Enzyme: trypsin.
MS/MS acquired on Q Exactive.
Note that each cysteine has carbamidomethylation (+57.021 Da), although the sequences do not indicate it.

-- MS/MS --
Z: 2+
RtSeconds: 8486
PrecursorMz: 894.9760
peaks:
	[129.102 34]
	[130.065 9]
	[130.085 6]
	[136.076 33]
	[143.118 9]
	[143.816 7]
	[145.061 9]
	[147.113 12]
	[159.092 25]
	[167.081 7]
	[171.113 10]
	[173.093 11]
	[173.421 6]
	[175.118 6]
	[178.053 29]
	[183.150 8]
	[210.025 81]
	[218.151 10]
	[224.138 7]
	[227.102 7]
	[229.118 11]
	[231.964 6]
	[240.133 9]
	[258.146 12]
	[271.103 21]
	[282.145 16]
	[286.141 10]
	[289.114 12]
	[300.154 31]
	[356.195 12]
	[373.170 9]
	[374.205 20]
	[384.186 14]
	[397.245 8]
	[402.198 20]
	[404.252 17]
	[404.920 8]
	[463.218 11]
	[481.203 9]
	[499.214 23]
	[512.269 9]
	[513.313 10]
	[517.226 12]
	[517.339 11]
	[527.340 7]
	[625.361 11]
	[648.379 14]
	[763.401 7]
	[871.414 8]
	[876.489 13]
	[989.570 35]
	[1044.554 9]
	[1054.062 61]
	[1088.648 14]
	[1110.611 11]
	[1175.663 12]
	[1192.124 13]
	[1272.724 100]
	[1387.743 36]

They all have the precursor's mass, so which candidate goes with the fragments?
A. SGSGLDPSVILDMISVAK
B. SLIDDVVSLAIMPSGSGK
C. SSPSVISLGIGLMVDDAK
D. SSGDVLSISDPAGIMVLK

Choice A, SGSGLDPSVILDMISVAK.

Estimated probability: 0.99
Explained peaks: 129.102 -> y1-H2O; 130.085 -> y1-NH3; 143.118 -> internal GL-CO; 145.061 -> b2; 147.113 -> y1; 171.113 -> internal GL; 218.151 -> y2; 229.118 -> internal LD; 240.133 -> internal SGL-H2O; 258.146 -> internal SGL; 271.103 -> b4-H2O; 286.141 -> internal GLD; 289.114 -> b4; 373.170 -> internal SGLD; 374.205 -> a5; 384.186 -> b5-H2O; 397.245 -> internal PSVI; 402.198 -> b5; 404.252 -> y4; 499.214 -> b6-H2O; 517.226 -> b6; 517.339 -> y5; 625.361 -> internal PSVILD; 648.379 -> y6; 763.401 -> y7; 876.489 -> y8; 989.570 -> y9; 1088.648 -> y10; 1175.663 -> y11; 1272.724 -> y12; 1387.743 -> y13